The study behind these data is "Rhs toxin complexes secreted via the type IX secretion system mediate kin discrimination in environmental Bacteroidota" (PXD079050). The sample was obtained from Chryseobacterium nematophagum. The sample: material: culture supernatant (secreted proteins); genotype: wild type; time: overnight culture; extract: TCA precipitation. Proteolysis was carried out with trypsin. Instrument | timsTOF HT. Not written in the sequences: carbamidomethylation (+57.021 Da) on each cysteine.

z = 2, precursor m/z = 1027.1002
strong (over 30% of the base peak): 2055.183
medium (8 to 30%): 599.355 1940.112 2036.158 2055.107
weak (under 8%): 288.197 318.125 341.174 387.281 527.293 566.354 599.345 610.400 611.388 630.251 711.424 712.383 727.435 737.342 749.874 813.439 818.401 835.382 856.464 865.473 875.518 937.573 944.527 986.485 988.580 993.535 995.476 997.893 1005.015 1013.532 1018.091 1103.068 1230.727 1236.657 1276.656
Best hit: LPIGTKDVLQNFKPDVIR, 0.90
PTMs: none
Molecular formula: C94H157N25O26
Theoretical neutral mass: 2052.1732 Da
Precursor mass error: +6.2 ppm
Bond coverage: 6 of 17
Observed mass: 2052.186 Da
What each peak is: 599.355 y5, 610.400 b6, 727.435 y6, 856.464 y15-H2O++, 865.473 y15++, 937.573 b9, 1018.091 precursor-H2O++, 1940.112 y17